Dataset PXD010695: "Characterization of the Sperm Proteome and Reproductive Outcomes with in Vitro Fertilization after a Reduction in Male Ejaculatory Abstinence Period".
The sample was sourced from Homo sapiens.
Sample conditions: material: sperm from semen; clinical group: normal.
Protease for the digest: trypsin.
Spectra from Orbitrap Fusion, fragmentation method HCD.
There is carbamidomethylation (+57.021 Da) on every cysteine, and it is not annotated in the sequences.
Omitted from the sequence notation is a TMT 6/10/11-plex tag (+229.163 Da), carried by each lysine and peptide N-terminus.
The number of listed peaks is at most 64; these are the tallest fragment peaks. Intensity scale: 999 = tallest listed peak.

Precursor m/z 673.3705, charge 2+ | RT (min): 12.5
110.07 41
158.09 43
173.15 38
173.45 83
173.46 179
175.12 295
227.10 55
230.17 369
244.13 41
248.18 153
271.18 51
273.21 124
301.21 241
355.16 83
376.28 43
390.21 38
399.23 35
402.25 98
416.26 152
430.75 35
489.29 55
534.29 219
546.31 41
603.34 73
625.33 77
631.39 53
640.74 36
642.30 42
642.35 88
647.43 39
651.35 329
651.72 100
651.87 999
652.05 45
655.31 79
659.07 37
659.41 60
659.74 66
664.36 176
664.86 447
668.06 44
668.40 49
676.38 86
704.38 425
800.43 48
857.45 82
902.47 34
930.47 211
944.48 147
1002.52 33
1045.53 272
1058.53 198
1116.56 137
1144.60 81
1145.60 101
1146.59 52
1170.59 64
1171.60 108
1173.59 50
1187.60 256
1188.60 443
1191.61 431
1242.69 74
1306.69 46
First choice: ATSGGTPEQIR
Conf.: confident
Modified residues: only the fixed ones | Formula: C53[13C]4H97N16[15N]O20 | Calculated mass: 1344.7200 Da | Observed mass: 1344.726 Da | Cleavage: one end was not made by the enzyme
Marked peaks:
175.12	y1
416.26	y3
642.35	y5
800.43	y7
857.45	y8
944.48	y9
1045.53	y10
301.21	b1
402.25	b2
489.29	b3
546.31	b4
704.38	b6
930.47	b8
1058.53	b9
158.09	y1-NH3
271.18	y2-NH3
399.23	y3-NH3
625.33	y5-NH3
273.21	a1
676.38	a6
664.36	parent-H2O(2+)
355.16	internal PEQ
230.17	cleaved tag